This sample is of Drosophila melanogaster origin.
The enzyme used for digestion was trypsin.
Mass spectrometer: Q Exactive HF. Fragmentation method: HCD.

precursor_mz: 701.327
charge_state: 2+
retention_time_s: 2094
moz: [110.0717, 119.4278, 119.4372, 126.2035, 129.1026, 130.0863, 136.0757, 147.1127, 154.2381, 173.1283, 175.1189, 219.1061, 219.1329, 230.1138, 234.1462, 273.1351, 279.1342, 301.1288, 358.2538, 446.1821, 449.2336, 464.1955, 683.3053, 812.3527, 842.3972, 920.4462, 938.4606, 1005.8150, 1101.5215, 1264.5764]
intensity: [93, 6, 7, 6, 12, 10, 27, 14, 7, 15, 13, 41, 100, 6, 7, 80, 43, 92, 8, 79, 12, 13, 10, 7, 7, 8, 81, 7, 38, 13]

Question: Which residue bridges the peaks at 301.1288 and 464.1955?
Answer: Between the peaks lies a gap of 163.0667, matching tyrosine (Y), for which the residue mass is 163.0633.

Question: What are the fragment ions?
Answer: 147.11 is y1 +K; 234.15 is y2 +S; 449.23 is y4 +SQ; 938.46 is y9; 1101.52 is y10 +Y; 1264.58 is y11 +Y; 301.13 is b2 +HY; 464.20 is b3 +Y; 129.10 is y1-18; 130.09 is y1-17; 920.45 is y9-18; 446.18 is b3-18; 273.14 is a2; 230.11 is internal GTA; 110.07 is imm H; 136.08 is imm Y

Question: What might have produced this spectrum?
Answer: {"HYYPGTAYSQSK": 0.99}

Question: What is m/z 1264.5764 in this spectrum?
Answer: Assignment for m/z 1264.5764: y11, i.e. the last 11 residues (YYPGTAYSQSK), charge 1+.

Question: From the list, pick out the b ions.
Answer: b2 and b3.